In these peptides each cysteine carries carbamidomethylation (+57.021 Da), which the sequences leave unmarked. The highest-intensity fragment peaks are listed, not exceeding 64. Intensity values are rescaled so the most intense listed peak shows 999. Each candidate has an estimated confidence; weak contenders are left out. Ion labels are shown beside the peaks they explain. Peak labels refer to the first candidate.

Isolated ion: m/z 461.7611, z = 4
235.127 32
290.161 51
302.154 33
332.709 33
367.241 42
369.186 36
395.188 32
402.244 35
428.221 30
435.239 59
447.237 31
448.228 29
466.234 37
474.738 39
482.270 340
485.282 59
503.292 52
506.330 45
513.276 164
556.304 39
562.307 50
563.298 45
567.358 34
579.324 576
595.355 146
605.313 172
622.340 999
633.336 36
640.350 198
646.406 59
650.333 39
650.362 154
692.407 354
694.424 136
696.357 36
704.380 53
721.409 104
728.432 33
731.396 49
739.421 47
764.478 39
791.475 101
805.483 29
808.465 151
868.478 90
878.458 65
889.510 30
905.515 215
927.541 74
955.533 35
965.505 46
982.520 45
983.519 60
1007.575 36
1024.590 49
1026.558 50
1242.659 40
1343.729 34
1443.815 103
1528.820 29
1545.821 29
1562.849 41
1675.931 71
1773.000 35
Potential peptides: no reliable match

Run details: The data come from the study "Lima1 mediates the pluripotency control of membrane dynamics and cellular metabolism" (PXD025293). This one is from Mus musculus. Sample conditions: treatment: proximity-dependent biotinylation of Lima1 interactors; extract: anti-biotin antibody enrichment of biotinylated peptides. Proteolysis was carried out with trypsin. The data come from timsTOF Pro. These are deconvoluted peaks, so an ion of higher charge, the precursor included, can appear at its 1+ m/z.